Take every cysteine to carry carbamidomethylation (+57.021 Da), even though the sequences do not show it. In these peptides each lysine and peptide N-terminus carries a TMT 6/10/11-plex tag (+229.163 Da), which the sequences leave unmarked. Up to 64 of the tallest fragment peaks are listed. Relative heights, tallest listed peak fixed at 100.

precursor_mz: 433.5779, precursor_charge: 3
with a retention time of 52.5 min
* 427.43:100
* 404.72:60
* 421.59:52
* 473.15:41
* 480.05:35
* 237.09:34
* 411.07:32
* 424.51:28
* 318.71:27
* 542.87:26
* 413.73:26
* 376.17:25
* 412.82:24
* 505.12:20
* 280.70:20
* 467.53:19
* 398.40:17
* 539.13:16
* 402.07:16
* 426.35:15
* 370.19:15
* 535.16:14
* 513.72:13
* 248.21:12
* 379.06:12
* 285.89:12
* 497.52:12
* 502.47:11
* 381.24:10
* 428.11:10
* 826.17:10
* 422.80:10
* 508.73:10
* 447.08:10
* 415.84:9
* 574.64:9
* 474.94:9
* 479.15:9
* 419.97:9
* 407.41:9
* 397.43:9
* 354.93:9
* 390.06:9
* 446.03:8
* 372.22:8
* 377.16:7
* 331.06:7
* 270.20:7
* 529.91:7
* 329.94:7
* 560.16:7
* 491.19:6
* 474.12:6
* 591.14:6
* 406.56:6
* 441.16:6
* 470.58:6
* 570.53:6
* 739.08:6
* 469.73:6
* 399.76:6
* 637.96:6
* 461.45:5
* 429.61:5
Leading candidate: CTFTSPK [98%]
Modifications: only the fixed ones
Matched intensity: 31%
Protein match: Protein wntless homolog (Wls, Q6DID7)
Taxon: Mus musculus
Observed mass: 1297.712 Da
Peak identities:
427.43	precursor-H2O+++
404.72	y(5)++
473.15	y(2)
413.73	b(5)++
376.17	y(1)
280.70	y(3)++
370.19	b(4)++
390.06	b(1)
377.16	y(1) 13C
491.19	b(2)
474.12	y(2) 13C

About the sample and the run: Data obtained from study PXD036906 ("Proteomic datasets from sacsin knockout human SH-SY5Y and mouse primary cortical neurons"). Sample from Mus musculus. Protein cleavage by trypsin. Fragmentation was done with CID. Low-resolution MS/MS; allow 0.5 m/z on fragment masses.